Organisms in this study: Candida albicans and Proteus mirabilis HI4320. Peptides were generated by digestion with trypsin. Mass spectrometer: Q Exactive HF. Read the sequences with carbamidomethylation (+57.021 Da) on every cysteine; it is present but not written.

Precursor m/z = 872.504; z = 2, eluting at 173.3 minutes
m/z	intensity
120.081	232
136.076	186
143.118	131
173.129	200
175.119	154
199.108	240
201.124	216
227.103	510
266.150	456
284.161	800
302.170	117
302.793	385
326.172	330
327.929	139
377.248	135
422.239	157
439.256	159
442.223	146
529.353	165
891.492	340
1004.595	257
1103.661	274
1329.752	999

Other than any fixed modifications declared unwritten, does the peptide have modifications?
No reportable modification.

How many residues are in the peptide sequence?
15 residues.

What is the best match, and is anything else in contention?
LSTLPEVLSQFIQLR (prob. 0.99)

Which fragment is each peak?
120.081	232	immonium F
136.076	186	?
143.118	131	?
173.129	200	a2
175.119	154	y1
199.108	240	PE-CO internal
201.124	216	b2
227.103	510	PE internal
266.150	456	?
284.161	800	b3-H2O
302.170	117	b3
302.793	385	?
326.172	330	PEV internal
327.929	139	?
377.248	135	?
422.239	157	?
439.256	159	LPEV internal
442.223	146	?
529.353	165	y4
891.492	340	y7
1004.595	257	y8
1103.661	274	y9
1329.752	999	y11

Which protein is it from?
ATP synthase subunit delta (atpH, B4F0E4, Proteus mirabilis), residues 86 to 100.